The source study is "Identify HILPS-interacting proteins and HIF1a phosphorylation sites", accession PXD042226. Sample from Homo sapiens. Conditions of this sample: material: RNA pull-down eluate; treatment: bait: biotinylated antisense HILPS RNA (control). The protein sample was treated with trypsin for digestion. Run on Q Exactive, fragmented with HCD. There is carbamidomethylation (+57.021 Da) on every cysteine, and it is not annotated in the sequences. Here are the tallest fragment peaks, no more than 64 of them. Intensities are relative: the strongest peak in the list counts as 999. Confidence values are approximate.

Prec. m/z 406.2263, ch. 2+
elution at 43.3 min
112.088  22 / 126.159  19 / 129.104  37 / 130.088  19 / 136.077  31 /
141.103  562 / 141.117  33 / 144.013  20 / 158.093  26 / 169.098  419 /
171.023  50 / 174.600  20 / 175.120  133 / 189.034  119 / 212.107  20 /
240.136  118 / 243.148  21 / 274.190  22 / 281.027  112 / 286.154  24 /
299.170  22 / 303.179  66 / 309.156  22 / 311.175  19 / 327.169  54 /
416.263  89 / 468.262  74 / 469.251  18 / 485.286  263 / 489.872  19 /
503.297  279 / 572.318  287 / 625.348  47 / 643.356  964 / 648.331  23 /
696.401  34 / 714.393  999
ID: PAASPNVR - 99%
Mods: none
Calculated mass: 810.4348 Da
Matched intensity: 79%
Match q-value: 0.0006
Source protein: Pyruvate carboxylase, mitochondrial (PC, P11498)
Organism: Homo sapiens
Order not shown by the fragments: P5-N6
Interpreted peaks:
112.088 → imm R-NH3
141.103 → a(2)
158.093 → y(1)-NH3
169.098 → b(2)
175.120 → y(1)
240.136 → b(3)
243.148 → y(4)^2
274.190 → y(2)
309.156 → b(4)-H2O
311.175 → int PNV
327.169 → b(4)
468.262 → y(4)-NH3
485.286 → y(4)
572.318 → y(5)
625.348 → y(6)-H2O
643.356 → y(6)
714.393 → y(7)